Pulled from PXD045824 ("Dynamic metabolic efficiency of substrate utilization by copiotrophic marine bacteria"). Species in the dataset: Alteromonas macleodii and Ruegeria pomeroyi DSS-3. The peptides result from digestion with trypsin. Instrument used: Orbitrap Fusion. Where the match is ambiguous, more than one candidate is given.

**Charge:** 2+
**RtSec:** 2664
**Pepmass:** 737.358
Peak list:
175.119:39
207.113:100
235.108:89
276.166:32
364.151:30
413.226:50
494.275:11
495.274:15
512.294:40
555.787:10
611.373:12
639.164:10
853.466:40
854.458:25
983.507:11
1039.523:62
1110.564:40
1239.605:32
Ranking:
1) AYEAGENQVVHTR 99%
PTMs: none
Molecular formula: C62H96N20O22
Calculated monoisotopic mass: 1472.7008 Da
Matched intensity: 87%
Bonds covered: 8 of 12
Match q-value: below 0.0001
Precursor neutral mass: 1472.701 Da
Order not fixed by the main ion series: A1-Y2, G5-E6, N7-V9
Matched peaks: y1 = 175.119 | a2 = 207.113 | b2 = 235.108 | y2 = 276.166 | b3 = 364.151 | y3 = 413.226 | y4 = 512.294 | y10++ = 555.787 | y7 = 853.466 | y9 = 1039.523 | y10 = 1110.564 | y11 = 1239.605